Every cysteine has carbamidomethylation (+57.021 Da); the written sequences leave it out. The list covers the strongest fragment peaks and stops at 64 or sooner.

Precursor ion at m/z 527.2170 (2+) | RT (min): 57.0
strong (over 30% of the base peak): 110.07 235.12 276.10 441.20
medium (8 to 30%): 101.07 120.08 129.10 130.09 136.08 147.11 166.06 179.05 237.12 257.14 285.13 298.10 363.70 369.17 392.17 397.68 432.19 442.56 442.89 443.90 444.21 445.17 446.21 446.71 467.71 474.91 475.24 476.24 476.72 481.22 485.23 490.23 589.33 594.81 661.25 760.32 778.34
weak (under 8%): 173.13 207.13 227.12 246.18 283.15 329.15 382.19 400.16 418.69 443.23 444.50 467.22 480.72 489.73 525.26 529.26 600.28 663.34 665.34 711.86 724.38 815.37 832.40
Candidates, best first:
- CHFFSVPC: 95%
Mods: only the fixed ones
Calculated monoisotopic mass: 1052.4208 Da
Precursor error: -1.3 ppm
Intensity explained: 30%
From protein: Napsin-A (NAPSA, O96009)
Observed mass: 1052.419 Da
Residues the ladder does not order: C1-H2, F4-V6
Assigned peaks: 110.07 -> immonium H | 120.08 -> immonium F | 179.05 -> y1 | 276.10 -> y2 | 298.10 -> b2 | 445.17 -> b3 | 661.25 -> b5-18 | 760.32 -> b6-18 | 778.34 -> b6

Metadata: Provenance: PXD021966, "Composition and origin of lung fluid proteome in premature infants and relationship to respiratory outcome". The analysed material came from Homo sapiens. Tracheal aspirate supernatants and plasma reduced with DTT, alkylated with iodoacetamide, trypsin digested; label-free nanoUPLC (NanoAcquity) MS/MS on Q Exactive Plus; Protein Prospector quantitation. Sample conditions: material: tracheal aspirate; clinical group: intubated premature infant with lung injury. Proteolysis was carried out with trypsin. Ions fragmented via HCD.